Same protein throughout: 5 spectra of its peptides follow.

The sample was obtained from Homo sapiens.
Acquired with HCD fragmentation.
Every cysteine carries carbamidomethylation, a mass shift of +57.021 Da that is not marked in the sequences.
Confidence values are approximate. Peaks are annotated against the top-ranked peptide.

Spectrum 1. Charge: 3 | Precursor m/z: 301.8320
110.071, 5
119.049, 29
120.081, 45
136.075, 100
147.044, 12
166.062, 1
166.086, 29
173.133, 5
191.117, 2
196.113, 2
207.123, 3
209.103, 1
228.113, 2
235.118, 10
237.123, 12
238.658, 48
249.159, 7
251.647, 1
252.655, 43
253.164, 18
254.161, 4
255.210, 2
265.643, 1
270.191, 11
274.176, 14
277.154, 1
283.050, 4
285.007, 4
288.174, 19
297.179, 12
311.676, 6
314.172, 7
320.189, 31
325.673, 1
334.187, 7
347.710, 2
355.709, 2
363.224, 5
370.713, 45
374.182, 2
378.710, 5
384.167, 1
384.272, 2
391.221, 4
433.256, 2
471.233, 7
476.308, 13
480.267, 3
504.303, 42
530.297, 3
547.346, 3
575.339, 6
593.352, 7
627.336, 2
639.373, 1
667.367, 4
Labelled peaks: {"110.071": "immonium H", "120.081": "immonium F", "136.075": "immonium Y", "166.086": "y1", "207.123": "PH-28 internal", "209.103": "HA internal", "235.118": "PH internal", "237.123": "y2", "249.159": "a2", "254.161": "RP internal", "270.191": "LR internal", "277.154": "b2", "314.172": "y5^2", "325.673": "b5-17^2", "334.187": "b5^2", "370.713": "y6^2", "374.182": "y3", "391.221": "RPH internal", "433.256": "b3", "471.233": "y4", "504.303": "LRPH internal", "627.336": "y5", "639.373": "a5", "667.367": "b5"}
Peptide: YLRPHAF (confidence 0.99)

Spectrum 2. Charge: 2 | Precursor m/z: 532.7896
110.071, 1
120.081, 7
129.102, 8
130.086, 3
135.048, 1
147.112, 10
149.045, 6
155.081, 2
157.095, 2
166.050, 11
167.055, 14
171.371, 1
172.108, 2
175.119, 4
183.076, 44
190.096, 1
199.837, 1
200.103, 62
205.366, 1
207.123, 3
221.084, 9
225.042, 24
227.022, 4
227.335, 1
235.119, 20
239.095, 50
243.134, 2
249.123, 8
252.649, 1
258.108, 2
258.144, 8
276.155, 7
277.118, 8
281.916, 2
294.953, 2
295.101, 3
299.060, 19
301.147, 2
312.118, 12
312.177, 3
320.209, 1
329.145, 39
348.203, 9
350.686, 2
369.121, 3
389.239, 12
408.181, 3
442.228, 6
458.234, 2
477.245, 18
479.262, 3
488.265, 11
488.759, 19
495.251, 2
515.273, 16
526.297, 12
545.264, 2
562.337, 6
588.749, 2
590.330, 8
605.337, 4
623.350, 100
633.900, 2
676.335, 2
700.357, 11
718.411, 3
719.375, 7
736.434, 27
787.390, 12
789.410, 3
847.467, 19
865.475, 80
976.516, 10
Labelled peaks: {"110.071": "immonium H", "129.102": "y1-18", "130.086": "y1-17", "147.112": "y1", "172.108": "a2", "183.076": "b2-17", "200.103": "b2", "207.123": "PH-28 internal", "235.119": "PH internal", "243.134": "EL internal", "258.108": "QE internal", "258.144": "y2-18", "276.155": "y2", "301.147": "a3", "312.118": "b3-17", "312.177": "y5^2", "329.145": "b3", "348.203": "LPH internal", "389.239": "y3", "442.228": "b4", "477.245": "ELPH internal", "488.265": "y8-18^2", "488.759": "y8-17^2", "526.297": "y4", "605.337": "y5-18", "623.350": "y5", "676.335": "b6", "736.434": "y6", "847.467": "y7-18", "865.475": "y7", "976.516": "y8-17"}
Peptide: AQELPHIEK (confidence 0.99)

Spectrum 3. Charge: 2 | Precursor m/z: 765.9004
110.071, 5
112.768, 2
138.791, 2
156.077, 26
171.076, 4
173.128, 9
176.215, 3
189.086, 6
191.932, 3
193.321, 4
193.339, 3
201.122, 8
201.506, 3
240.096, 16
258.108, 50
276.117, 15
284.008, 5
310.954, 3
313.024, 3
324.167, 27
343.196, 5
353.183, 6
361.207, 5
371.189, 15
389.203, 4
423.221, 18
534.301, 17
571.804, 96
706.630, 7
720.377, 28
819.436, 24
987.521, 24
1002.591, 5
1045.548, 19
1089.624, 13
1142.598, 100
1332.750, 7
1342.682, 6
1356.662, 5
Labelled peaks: {"110.071": "immonium H", "156.077": "y1", "171.076": "b2-18", "173.128": "SL-28 internal", "189.086": "b2", "201.122": "SL internal", "258.108": "b3-18", "276.117": "b3", "324.167": "y3", "361.207": "a4", "371.189": "b4-18", "389.203": "b4", "423.221": "PPLD internal", "534.301": "y5", "571.804": "y10^2", "720.377": "y6", "1045.548": "y9", "1142.598": "y10"}
Peptide: TSSLPPLDWPLPAH (confidence 0.99)

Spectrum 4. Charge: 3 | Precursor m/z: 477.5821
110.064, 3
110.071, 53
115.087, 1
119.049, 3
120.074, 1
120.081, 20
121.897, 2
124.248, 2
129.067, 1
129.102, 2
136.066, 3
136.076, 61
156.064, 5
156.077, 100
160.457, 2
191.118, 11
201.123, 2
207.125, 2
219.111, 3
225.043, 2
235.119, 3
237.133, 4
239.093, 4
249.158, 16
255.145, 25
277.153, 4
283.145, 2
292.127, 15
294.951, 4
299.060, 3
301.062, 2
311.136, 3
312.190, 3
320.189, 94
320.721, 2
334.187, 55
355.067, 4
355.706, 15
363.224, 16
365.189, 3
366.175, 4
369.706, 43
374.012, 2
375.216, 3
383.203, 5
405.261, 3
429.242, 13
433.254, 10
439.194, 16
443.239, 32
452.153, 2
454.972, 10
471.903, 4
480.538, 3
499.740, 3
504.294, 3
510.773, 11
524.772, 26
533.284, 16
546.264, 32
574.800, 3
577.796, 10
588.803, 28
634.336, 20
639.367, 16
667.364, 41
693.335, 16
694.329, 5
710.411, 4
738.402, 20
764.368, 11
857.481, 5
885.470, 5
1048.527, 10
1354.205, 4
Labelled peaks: {"110.071": "immonium H", "120.081": "immonium F", "136.076": "immonium Y", "156.077": "y1", "191.118": "AF-28 internal", "207.125": "PH-28 internal", "219.111": "AF internal", "235.119": "PH internal", "237.133": "y2-18", "249.158": "a2", "255.145": "y2", "277.153": "b2", "283.145": "FY-28 internal", "292.127": "YQ internal", "311.136": "FY internal", "334.187": "b5^2", "365.189": "y3-18", "366.175": "y3-17", "369.706": "b6^2", "383.203": "y3", "405.261": "a3", "433.254": "b3", "439.194": "FYQ internal", "443.239": "b7^2", "471.903": "precursor-17^3", "499.740": "y8^2", "524.772": "b8^2", "546.264": "y4", "577.796": "y9^2", "588.803": "b9^2", "634.336": "y10^2", "639.367": "a5", "667.364": "b5", "693.335": "y5", "710.411": "a6", "738.402": "b6", "764.368": "y6", "857.481": "a7", "885.470": "b7", "1048.527": "b8"}
Peptide: YLRPHAFYQVH (confidence 0.99)

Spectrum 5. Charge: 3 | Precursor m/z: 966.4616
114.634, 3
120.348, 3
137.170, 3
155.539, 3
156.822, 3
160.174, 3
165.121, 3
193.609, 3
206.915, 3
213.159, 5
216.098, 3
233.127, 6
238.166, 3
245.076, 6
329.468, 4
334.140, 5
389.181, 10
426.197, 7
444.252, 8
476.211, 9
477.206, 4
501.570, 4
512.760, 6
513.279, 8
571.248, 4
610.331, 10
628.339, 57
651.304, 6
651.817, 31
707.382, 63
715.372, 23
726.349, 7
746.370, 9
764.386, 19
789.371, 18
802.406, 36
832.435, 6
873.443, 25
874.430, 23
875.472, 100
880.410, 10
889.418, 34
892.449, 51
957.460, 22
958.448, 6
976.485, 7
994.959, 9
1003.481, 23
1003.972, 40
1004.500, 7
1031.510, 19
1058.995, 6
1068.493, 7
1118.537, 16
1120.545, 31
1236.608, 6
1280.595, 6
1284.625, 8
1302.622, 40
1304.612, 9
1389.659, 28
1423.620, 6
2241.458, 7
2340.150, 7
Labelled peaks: {"216.098": "QS internal", "389.181": "PYQ internal", "426.197": "b5", "444.252": "y4", "476.211": "PYQS internal", "513.279": "y5-18", "610.331": "y6-18", "628.339": "y6", "651.304": "b7", "651.817": "y14^2", "715.372": "y7", "764.386": "b8", "802.406": "y8", "873.443": "y9", "874.430": "b9-18", "880.410": "y18-18^2", "889.418": "y18^2", "892.449": "b9", "957.460": "y10-17", "994.959": "y20-17^2", "1031.510": "y11", "1058.995": "y21-17^2", "1118.537": "y12", "1120.545": "b11", "1284.625": "y14-18", "1302.622": "y14", "1389.659": "y15"}
Peptide: SGPPSPQLQPMPYQSPSSGTASSPSPATR (confidence 0.99)

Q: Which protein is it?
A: Nuclear factor of activated T-cells, cytoplasmic 3 (NFATC3, Q12968).

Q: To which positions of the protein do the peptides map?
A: TSSLPPLDWPLPAH (414-427), YLRPHAF (489-495), YLRPHAFYQVH (489-499), AQELPHIEK (596-604), SGPPSPQLQPMPYQSPSSGTASSPSPATR (940-968).

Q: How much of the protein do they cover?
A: Residue count: 63 covered of 1075 total (6%).